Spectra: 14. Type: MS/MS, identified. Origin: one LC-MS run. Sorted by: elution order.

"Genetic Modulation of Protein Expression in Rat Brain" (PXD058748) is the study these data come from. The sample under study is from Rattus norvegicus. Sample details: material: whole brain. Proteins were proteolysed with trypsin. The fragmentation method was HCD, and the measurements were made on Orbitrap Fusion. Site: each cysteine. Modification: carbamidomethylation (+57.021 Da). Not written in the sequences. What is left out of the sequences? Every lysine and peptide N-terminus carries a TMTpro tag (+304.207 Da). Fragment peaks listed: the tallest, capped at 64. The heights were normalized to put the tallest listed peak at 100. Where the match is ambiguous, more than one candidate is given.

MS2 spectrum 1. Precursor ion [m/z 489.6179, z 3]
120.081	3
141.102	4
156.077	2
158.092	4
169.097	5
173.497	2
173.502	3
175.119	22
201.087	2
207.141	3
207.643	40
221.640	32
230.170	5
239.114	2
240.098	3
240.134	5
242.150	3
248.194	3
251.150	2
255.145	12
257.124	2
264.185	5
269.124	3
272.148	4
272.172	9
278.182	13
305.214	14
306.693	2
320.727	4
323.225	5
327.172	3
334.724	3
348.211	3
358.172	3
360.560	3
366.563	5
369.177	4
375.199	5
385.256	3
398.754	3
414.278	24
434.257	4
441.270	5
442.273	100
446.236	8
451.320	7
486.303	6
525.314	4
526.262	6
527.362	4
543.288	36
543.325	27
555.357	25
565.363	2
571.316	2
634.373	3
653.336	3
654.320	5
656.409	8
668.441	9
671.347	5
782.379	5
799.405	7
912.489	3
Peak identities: 175.119 = y1 +R, 375.199 = y3 +AE, 446.236 = y4 +A, 543.288 = y5 +P, 272.148 = y5++, 671.347 = y6 +Q, 799.405 = y7 +Q, 912.489 = y8 +L, 442.273 = b1 +H, 221.640 = b1++, 555.357 = b2 +L, 278.182 = b2++, 668.441 = b3 +L, 334.724 = b3++, 398.754 = b4++ +Q, 158.092 = y1-NH3, 358.172 = y3-NH3, 526.262 = y5-NH3, 653.336 = y6-H2O, 654.320 = y6-NH3, 327.172 = y6-H2O++, 782.379 = y7-NH3, 414.278 = a1, 527.362 = a2, 141.102 = internal PA-CO, 169.097 = internal PA, 201.087 = internal AE, 240.134 = internal PAA, 242.150 = internal LQ, 257.124 = internal QQ, 369.177 = internal PAAE, 305.214 = intact tag
Assignment: HLLQQPAAER - secure

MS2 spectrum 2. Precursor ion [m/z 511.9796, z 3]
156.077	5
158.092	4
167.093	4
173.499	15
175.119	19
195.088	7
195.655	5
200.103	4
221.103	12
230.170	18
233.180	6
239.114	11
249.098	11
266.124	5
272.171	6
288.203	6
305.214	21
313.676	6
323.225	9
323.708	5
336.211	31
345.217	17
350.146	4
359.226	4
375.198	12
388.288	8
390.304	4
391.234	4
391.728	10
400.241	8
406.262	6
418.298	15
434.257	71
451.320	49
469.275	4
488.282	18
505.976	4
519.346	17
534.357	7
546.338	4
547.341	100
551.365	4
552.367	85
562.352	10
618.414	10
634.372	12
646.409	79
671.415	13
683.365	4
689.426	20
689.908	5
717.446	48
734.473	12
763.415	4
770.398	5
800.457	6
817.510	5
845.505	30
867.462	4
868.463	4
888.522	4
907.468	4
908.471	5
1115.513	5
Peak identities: 451.320 = y1 +K, 552.367 = y2 +T, 689.426 = y3 +H, 345.217 = y3++, 888.522 = y5 +AQ, 434.257 = b1 +E, 547.341 = b2 +I, 646.409 = b3 +V, 717.446 = b4 +A, 845.505 = b5 +Q, 534.357 = y2-H2O, 671.415 = y3-H2O, 336.211 = y3-H2O++, 800.457 = y4-NH3, 400.241 = y4-H2O++, 406.262 = a1, 519.346 = a2, 618.414 = a3, 817.510 = a5, 505.976 = prec-H2O+++, 200.103 = internal AQ, 221.103 = internal HT-H2O, 239.114 = internal HT, 266.124 = internal QH, 305.214 = intact tag
Assignment: EIVAQHTK - secure
Likely co-fragmented peptide: ITDESGHLAER, 3+, precursor 511.27. Ions: 175.119 = y1, 375.198 = y3, 488.282 = y4, 634.372 = b3, 763.415 = b4, 907.468 = b6

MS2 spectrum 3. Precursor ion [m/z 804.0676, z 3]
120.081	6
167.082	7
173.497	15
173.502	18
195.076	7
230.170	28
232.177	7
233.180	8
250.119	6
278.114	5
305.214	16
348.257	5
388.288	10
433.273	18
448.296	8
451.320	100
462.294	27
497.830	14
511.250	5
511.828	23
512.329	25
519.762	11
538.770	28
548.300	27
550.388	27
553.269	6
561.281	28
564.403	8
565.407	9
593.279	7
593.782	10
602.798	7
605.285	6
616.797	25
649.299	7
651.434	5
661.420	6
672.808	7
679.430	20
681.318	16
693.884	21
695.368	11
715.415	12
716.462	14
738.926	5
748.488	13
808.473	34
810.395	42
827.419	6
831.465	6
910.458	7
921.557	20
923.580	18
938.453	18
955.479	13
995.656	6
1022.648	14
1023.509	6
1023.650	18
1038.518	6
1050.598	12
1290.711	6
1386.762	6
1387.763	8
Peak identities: 451.320 = y1 +K, 550.388 = y2 +V, 679.430 = y3 +E, 808.473 = y4 +E, 921.557 = y5 +I, 1050.598 = y6 +E, 433.273 = b1 +Q, 548.300 = b2 +D, 695.368 = b3 +F, 810.395 = b4 +D, 938.453 = b5 +Q, 661.420 = y3-H2O, 910.458 = a5, 120.081 = imm F, 305.214 = intact tag
Assignment: QDFDQM(+15.99)M(+15.99)QEIEEVK - probable
Likely co-fragmented peptide: KGEVPPEEQGPSIK, 3+, precursor 803.14. Ions: 564.403 = y2, 651.434 = y3, 748.488 = y4, 923.580 = b3, 1022.648 = b4

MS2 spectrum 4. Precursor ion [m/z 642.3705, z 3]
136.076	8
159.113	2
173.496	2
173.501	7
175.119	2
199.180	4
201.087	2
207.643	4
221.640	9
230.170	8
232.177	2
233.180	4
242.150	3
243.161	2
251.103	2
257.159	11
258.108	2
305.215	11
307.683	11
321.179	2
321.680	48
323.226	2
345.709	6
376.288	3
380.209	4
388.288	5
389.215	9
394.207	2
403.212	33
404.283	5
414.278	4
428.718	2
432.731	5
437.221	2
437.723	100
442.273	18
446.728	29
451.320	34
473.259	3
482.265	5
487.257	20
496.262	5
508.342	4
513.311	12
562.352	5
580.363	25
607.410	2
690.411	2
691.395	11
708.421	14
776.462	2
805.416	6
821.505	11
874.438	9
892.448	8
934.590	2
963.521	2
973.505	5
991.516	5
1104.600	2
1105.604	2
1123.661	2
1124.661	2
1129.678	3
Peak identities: 451.320 = y1 +K, 580.363 = y2 +E, 708.421 = y3 +Q, 821.505 = y4 +L, 934.590 = y5 +I, 442.273 = b1 +H, 221.640 = b1++, 513.311 = b2 +A, 257.159 = b2++, 321.680 = b3++ +E, 805.416 = b4 +Y, 403.212 = b4++, 892.448 = b5 +S, 446.728 = b5++, 991.516 = b6 +V, 496.262 = b6++, 1104.600 = b7 +I, 562.352 = y2-H2O, 690.411 = y3-H2O, 691.395 = y3-NH3, 345.709 = y3-H2O++, 394.207 = b4-H2O++, 874.438 = b5-H2O, 437.723 = b5-H2O++, 973.505 = b6-H2O, 487.257 = b6-H2O++, 414.278 = a1, 963.521 = a6, 201.087 = internal AE, 242.150 = internal LQ, 251.103 = internal YS, 258.108 = internal QE, 136.076 = imm Y, 305.215 = intact tag, 1105.604 = b7 iso1
Assignment: HAEYSVILQEK - secure

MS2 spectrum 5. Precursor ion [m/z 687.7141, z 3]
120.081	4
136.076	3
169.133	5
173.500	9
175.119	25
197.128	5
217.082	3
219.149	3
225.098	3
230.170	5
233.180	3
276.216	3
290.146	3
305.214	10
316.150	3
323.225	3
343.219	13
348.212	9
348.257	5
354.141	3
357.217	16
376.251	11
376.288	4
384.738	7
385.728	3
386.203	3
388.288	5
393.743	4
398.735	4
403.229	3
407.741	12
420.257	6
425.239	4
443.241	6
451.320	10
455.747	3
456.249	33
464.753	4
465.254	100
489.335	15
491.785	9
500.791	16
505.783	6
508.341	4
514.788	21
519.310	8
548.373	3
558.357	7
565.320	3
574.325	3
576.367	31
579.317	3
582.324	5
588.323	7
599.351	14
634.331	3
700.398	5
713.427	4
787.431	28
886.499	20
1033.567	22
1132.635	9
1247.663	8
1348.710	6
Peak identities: 175.119 = y1 +R, 290.146 = y2 +D, 403.229 = y3 +L, 599.351 = y5 +PV, 700.398 = y6 +T, 787.431 = y7 +S, 886.499 = y8 +V, 1033.567 = y9 +F, 1132.635 = y10 +V, 1247.663 = y11 +D, 1348.710 = y12 +T, 376.251 = b1 +A, 489.335 = b2 +I, 576.367 = b3 +S, 713.427 = b4 +H, 357.217 = b4++, 407.741 = b5++ +T, 465.254 = b6++ +D, 514.788 = b7++ +V, 588.323 = b8++ +F, 386.203 = y3-NH3, 582.324 = y5-NH3, 558.357 = b3-H2O, 348.212 = b4-H2O++, 398.735 = b5-H2O++, 456.249 = b6-H2O++, 505.783 = b7-H2O++, 579.317 = b8-H2O++, 348.257 = a1, 548.373 = a3, 169.133 = internal PV-CO, 197.128 = internal PV, 217.082 = internal TD, 225.098 = internal SH, 316.150 = internal TDV, 354.141 = internal HTD, 425.239 = internal PVLD, 120.081 = imm F, 305.214 = intact tag
Assignment: AISHTDVFVSTPVLDR - secure

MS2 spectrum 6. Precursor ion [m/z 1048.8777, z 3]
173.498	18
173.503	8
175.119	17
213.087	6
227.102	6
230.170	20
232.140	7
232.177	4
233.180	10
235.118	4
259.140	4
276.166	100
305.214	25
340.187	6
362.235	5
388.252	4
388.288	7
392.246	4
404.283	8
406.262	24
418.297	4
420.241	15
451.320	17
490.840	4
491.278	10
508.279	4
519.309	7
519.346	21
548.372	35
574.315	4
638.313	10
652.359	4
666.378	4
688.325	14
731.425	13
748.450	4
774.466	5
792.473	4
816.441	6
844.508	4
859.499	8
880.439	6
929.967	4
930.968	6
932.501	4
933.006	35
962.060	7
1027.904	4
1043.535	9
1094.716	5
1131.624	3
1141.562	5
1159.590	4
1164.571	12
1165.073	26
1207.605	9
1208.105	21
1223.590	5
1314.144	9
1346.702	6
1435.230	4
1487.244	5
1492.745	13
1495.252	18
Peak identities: 175.119 = y1 +R, 276.166 = y2 +T, 688.325 = y6, 1207.605 = y23++, 406.262 = b1 +T, 519.346 = b2 +L, 731.425 = b4 +PD, 844.508 = b5 +L, 1131.624 = b8 +SEA, 1435.230 = b25++, 259.140 = y2-NH3, 1141.562 = y11-NH3, 305.214 = intact tag, 1208.105 = y23++ iso1
Assignment: TLPDLSEAGPFQGQQLGSGLRPAEDTR - probable
Likely co-fragmented peptide: DAM(+15.99)LENQTPELFQDVNKPK, 3+, precursor 1049.23. Ions: 451.320 = y1, 491.278 = b2, 548.372 = y2, 638.313 = b3, 880.439 = b5, 1094.716 = y4, 1223.590 = b8

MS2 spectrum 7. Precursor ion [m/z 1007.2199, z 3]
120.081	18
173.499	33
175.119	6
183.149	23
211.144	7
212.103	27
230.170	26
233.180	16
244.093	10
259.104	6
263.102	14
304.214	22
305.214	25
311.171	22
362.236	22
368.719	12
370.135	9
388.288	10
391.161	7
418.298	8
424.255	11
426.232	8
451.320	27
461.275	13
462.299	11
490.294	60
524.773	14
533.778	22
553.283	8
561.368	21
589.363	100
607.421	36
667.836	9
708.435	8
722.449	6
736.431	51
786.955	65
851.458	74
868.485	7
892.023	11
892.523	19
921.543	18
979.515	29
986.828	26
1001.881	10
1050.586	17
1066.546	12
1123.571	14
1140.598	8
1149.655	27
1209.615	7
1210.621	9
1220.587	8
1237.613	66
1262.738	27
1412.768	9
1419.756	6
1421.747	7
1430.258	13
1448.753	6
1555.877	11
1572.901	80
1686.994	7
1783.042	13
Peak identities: 451.320 = y1 +K, 607.421 = y2 +R, 304.214 = y2++, 722.449 = y3 +D, 921.543 = y5 +AQ, 461.275 = y5++, 1050.586 = y6 +E, 1149.655 = y7 +V, 1262.738 = y8 +I, 1572.901 = y11 +PNV, 786.955 = y11++, 1783.042 = y13 +PL, 892.023 = y13++, 362.236 = b1 +G, 490.294 = b2 +Q, 589.363 = b3 +V, 736.431 = b4 +F, 851.458 = b5 +D, 979.515 = b6 +Q, 1066.546 = b7 +S, 1123.571 = b8 +G, 1237.613 = b9 +N, 1555.877 = y11-NH3, 1220.587 = b9-NH3, 462.299 = a2, 561.368 = a3, 708.435 = a4, 1209.615 = a9, 183.149 = internal PL-CO, 211.144 = internal PL, 212.103 = internal NP, 244.093 = internal DQ, 259.104 = internal SGN, 263.102 = internal FD, 311.171 = internal PNV, 391.161 = internal FDQ, 424.255 = internal LPNV, 120.081 = imm F, 305.214 = intact tag, 892.523 = y13++ iso1, 1210.621 = a9 iso1
Assignment: GQVFDQSGNPLPNVIVEAQDRK - secure

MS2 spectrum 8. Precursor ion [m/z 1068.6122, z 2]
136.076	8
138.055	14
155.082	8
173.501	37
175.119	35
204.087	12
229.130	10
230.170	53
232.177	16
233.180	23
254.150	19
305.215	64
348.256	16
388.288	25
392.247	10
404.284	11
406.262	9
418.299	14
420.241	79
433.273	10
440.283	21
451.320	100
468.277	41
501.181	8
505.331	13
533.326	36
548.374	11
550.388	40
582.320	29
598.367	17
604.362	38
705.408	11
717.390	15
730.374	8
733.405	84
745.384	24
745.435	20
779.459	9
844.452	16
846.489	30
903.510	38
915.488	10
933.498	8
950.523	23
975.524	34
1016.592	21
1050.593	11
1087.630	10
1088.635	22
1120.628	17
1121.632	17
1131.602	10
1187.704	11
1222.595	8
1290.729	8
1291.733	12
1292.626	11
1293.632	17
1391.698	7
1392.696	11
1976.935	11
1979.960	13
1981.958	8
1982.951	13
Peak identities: 451.320 = y1 +K, 550.388 = y2 +V, 779.459 = y4 +ND, 950.523 = y6 +GN, 1120.628 = y8 +AV, 1290.729 = y10 +GI, 420.241 = b1 +D, 533.326 = b2 +L, 604.362 = b3 +A, 733.405 = b4 +E, 846.489 = b5 +I, 903.510 = b6 +G, 1016.592 = b7 +I, 1087.630 = b8 +A, 933.498 = y6-NH3, 392.247 = a1, 505.331 = a2, 705.408 = a4, 305.215 = intact tag, 1121.632 = y8 iso1, 1291.733 = y10 iso1
Assignment: DLAEIGIAVGNNDVK - secure

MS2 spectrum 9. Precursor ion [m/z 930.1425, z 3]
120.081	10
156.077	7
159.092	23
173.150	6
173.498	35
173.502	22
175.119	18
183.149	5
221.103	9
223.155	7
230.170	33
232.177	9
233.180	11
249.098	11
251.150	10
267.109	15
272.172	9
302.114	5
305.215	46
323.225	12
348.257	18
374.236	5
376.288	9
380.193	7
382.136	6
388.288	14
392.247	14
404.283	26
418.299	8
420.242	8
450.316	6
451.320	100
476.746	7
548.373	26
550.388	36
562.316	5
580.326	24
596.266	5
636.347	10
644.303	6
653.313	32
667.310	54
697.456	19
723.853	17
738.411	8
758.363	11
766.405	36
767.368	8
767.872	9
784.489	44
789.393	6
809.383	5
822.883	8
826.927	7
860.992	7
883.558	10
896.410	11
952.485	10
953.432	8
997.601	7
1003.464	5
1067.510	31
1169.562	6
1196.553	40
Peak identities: 451.320 = y1 +K, 550.388 = y2 +V, 697.456 = y3 +F, 784.489 = y4 +S, 883.558 = y5 +V, 997.601 = y6 +N, 392.247 = b1 +S, 580.326 = b3 +ST, 766.405 = b4 +W, 952.485 = b5 +W, 1067.510 = b6 +D, 1196.553 = b7 +E, 667.310 = b8++ +H, 723.853 = b9++ +L, 767.368 = b10++ +S, 896.410 = b12++ +EE, 953.432 = b13++ +N, 562.316 = b3-H2O, 758.363 = b10-H2O++, 822.883 = b11-H2O++, 738.411 = a4, 223.155 = internal HL-CO, 249.098 = internal EH-H2O, 251.150 = internal HL, 267.109 = internal EH, 302.114 = internal WD, 380.193 = internal EHL, 382.136 = internal DEH, 120.081 = imm F, 159.092 = imm W, 305.215 = intact tag, 767.872 = b10++ iso1
Assignment: SSTWWDEHLSEENVSFVK - secure

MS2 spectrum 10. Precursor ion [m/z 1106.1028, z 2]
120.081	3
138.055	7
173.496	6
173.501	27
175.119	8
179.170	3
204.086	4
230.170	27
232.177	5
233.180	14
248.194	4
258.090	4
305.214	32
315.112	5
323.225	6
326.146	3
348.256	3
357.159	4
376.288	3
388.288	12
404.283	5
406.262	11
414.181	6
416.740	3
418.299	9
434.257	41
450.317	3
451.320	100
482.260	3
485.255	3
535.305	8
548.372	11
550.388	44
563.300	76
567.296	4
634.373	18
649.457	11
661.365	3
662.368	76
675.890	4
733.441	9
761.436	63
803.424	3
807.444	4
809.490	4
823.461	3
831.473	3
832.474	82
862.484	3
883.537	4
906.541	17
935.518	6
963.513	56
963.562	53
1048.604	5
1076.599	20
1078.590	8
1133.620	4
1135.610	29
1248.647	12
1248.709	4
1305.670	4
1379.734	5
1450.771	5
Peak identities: 451.320 = y1 +K, 550.388 = y2 +V, 649.457 = y3 +V, 809.490 = y4 +C, 906.541 = y5 +P, 963.562 = y6 +G, 1078.590 = y7 +D, 1135.610 = y8 +G, 1379.734 = y10 +MI, 1450.771 = y11 +A, 434.257 = b1 +E, 563.300 = b2 +E, 662.368 = b3 +V, 761.436 = b4 +V, 832.474 = b5 +A, 963.513 = b6 +M, 1076.599 = b7 +I, 1133.620 = b8 +G, 1248.647 = b9 +D, 1305.670 = b10 +G, 406.262 = a1, 535.305 = a2, 634.373 = a3, 733.441 = a4, 935.518 = a6, 1048.604 = a7, 258.090 = internal PC, 315.112 = internal GPC, 357.159 = internal PCV, 414.181 = internal GPCV, 305.214 = intact tag
Assignment: EEVVAMIGDGPCVVK - secure

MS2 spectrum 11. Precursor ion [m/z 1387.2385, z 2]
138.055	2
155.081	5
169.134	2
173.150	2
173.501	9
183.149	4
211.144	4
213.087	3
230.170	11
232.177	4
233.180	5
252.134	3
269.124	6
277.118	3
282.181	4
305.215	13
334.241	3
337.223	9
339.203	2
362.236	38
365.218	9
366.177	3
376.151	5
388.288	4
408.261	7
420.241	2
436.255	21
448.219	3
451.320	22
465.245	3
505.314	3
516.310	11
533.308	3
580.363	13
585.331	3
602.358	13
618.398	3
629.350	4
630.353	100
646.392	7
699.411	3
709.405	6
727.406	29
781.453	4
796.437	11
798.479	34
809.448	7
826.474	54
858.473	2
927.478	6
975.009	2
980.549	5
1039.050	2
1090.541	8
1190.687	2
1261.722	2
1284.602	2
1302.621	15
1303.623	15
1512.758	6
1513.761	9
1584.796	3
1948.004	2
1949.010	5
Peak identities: 451.320 = y1 +K, 580.363 = y2 +E, 709.405 = y3 +E, 796.437 = y4 +S, 927.478 = y5 +M, 1090.541 = y6 +Y, 1302.621 = y8 +PD, 1512.758 = y10 +PL, 1948.004 = y15, 362.236 = b1 +G, 516.310 = b3 +PG, 630.353 = b4 +N, 727.406 = b5 +P, 826.474 = b6 +V, 980.549 = b8 +PG, 1190.687 = b10 +PL, 1261.722 = b11 +A, 1284.602 = y8-H2O, 809.448 = b6-NH3, 334.241 = a1, 602.358 = a4, 699.411 = a5, 798.479 = a6, 155.081 = internal PG, 183.149 = internal PL-CO, 211.144 = internal PL, 213.087 = internal PD, 252.134 = internal PGP, 269.124 = internal PGN, 282.181 = internal PLA, 339.203 = internal GPLA, 365.218 = internal PGPL, 366.177 = internal PGNP, 376.151 = internal PDY, 436.255 = internal PGPLA, 465.245 = internal PGNPV, 533.308 = internal PGPLAP, 305.215 = intact tag, 1303.623 = y8 iso1, 1513.761 = y10 iso1
Assignment: GPGNPVPGPLAPLPDYMSEEK - secure

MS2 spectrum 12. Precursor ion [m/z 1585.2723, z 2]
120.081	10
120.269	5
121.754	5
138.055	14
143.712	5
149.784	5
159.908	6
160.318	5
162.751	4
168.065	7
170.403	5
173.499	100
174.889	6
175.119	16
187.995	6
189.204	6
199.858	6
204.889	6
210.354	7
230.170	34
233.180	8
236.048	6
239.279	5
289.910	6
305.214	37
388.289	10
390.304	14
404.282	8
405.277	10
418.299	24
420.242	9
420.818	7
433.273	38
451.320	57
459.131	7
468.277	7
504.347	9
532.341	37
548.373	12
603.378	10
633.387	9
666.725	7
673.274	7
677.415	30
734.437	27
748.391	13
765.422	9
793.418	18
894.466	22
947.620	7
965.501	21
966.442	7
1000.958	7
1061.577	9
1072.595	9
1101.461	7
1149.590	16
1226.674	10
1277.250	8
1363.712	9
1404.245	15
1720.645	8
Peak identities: 451.320 = y1 +K, 677.415 = y3 +PE, 734.437 = y4 +G, 894.466 = y5 +C, 965.501 = y6 +A, 433.273 = b1 +Q, 532.341 = b2 +V, 633.387 = b3 +T, 793.418 = b4 +C, 1149.590 = b7 +LQD, 405.277 = a1, 504.347 = a2, 765.422 = a4, 120.081 = imm F, 305.214 = intact tag
Assignment: QVTCLQDFFGDDDVFIACGPEK - probable

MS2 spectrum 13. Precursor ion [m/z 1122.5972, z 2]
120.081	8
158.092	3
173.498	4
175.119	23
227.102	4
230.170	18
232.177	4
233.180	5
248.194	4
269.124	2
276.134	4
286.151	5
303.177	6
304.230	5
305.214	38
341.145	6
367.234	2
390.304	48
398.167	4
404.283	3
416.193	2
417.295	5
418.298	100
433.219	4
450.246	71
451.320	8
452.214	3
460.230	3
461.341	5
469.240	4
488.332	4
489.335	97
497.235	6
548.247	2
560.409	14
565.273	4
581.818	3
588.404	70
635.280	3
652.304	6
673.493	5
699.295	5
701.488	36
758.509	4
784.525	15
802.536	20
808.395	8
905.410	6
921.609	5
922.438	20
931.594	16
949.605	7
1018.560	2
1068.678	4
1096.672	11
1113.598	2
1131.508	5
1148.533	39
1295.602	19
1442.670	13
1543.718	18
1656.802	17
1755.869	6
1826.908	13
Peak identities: 175.119 = y1 +R, 303.177 = y2 +Q, 450.246 = y3 +F, 565.273 = y4 +D, 652.304 = y5 +S, 808.395 = y7 +GV, 922.438 = y8 +N, 1148.533 = y10 +PE, 1295.602 = y11 +F, 1442.670 = y12 +F, 1543.718 = y13 +T, 1656.802 = y14 +L, 1755.869 = y15 +V, 1826.908 = y16 +A, 418.298 = b1 +I, 489.335 = b2 +A, 588.404 = b3 +V, 701.488 = b4 +L, 802.536 = b5 +T, 949.605 = b6 +F, 1096.672 = b7 +F, 158.092 = y1-NH3, 286.151 = y2-NH3, 433.219 = y3-NH3, 548.247 = y4-NH3, 635.280 = y5-NH3, 905.410 = y8-NH3, 1131.508 = y10-NH3, 784.525 = b5-H2O, 931.594 = b6-H2O, 390.304 = a1, 461.341 = a2, 560.409 = a3, 673.493 = a4, 921.609 = a6, 1068.678 = a7, 1113.598 = prec-H2O++, 227.102 = internal PE, 276.134 = internal FQ, 341.145 = internal PEN, 398.167 = internal PENG, 497.235 = internal PENGV, 120.081 = imm F, 305.214 = intact tag
Assignment: IAVLTFFPENGVSDFQR - secure

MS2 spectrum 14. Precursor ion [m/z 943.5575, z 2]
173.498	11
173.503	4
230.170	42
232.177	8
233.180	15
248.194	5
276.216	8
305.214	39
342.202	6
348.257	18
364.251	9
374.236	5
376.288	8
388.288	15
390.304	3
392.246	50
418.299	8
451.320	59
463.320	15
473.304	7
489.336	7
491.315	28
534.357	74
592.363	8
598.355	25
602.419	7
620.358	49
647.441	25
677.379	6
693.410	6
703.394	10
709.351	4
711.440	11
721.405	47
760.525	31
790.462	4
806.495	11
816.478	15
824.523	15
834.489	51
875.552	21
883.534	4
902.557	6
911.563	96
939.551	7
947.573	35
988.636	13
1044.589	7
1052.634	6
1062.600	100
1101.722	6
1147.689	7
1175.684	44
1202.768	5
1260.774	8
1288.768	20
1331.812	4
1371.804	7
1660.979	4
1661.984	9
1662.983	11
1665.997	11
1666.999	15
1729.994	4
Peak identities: 451.320 = y1 +K, 598.355 = y2 +M(+15.99), 711.440 = y3 +I, 824.523 = y4 +L, 939.551 = y5 +D, 1052.634 = y6 +L, 392.246 = b1 +S, 491.315 = b2 +V, 620.358 = b3 +E, 721.405 = b4 +T, 834.489 = b5 +L, 947.573 = b6 +L, 1062.600 = b7 +D, 1175.684 = b8 +L, 1288.768 = b9 +I, 534.357 = y2-CH4SO, 647.441 = y3-CH4SO, 760.525 = y4-CH4SO, 875.552 = y5-CH4SO, 988.636 = y6-CH4SO, 1101.722 = y7-CH4SO, 1202.768 = y8-CH4SO, 1331.812 = y9-CH4SO, 473.304 = b2-H2O, 703.394 = b4-H2O, 816.478 = b5-H2O, 1044.589 = b7-H2O, 1371.804 = b10-CH4SO, 364.251 = a1, 463.320 = a2, 592.363 = a3, 693.410 = a4, 806.495 = a5, 1147.689 = a8, 1260.774 = a9, 911.563 = prec-CH4SO++, 342.202 = internal LLD, 305.214 = intact tag
Assignment: SVETLLDLIM(+15.99)K - secure